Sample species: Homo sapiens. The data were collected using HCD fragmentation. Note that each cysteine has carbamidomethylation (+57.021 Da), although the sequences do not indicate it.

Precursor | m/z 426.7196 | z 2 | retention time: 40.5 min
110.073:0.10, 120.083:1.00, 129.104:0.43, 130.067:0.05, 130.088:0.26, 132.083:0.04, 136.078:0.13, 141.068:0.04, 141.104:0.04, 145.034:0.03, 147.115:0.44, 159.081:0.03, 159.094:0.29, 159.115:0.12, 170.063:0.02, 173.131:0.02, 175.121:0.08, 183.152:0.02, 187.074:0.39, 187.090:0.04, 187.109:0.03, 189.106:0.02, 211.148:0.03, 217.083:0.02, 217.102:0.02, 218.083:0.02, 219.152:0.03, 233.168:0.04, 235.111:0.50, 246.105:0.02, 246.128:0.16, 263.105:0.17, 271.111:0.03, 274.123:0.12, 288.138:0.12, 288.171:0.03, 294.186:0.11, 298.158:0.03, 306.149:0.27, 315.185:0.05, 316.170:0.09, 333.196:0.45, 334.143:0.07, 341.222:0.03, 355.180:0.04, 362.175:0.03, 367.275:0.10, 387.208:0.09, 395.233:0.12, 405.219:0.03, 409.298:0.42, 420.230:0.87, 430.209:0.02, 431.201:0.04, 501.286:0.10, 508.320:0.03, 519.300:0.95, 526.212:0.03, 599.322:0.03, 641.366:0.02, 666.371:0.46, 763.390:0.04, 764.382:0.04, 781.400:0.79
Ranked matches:
* AN(+0.98)FVSWK 0.99
Calculated mass: 851.4178 Da | Error: +8.1 ppm | Intensity explained: 79% | Bonds covered: 6 of 6 | Protein: Large ribosomal subunit protein uL2m (MRPL2, Q5T653) | Location: 61-67 | Species: Homo sapiens | Order taken from the database: none
Labelled peaks:
110.073:0.10 none, 120.083:1.00 immonium F, 129.104:0.43 y(1)-H2O, 130.067:0.05 none, 130.088:0.26 y(1)-NH3, 132.083:0.04 none, 136.078:0.13 none, 141.068:0.04 none, 141.104:0.04 none, 145.034:0.03 none, 147.115:0.44 y(1), 159.081:0.03 a(2), 159.094:0.29 immonium W, 159.115:0.12 VS-CO internal, 170.063:0.02 none, 173.131:0.02 none, 175.121:0.08 none, 183.152:0.02 none, 187.074:0.39 b(2), 187.090:0.04 none, 187.109:0.03 VS internal, 189.106:0.02 none, 211.148:0.03 none, 217.083:0.02 none, 217.102:0.02 none, 218.083:0.02 none, 219.152:0.03 none, 233.168:0.04 none, 235.111:0.50 N(+0.98)F-CO internal, 246.105:0.02 none, 246.128:0.16 SW-CO internal, 263.105:0.17 N(+0.98)F internal, 271.111:0.03 none, 274.123:0.12 SW internal, 288.138:0.12 none, 288.171:0.03 none, 294.186:0.11 none, 298.158:0.03 none, 306.149:0.27 a(3), 315.185:0.05 y(2)-H2O, 316.170:0.09 y(2)-NH3, 333.196:0.45 y(2), 334.143:0.07 b(3), 341.222:0.03 none, 355.180:0.04 none, 362.175:0.03 N(+0.98)FV internal, 367.275:0.10 none, 387.208:0.09 none, 395.233:0.12 none, 405.219:0.03 none, 409.298:0.42 none, 420.230:0.87 y(3), 430.209:0.02 none, 431.201:0.04 none, 501.286:0.10 y(4)-H2O, 508.320:0.03 none, 519.300:0.95 y(4), 526.212:0.03 none, 599.322:0.03 none, 641.366:0.02 none, 666.371:0.46 y(5), 763.390:0.04 y(6)-H2O, 764.382:0.04 none, 781.400:0.79 y(6)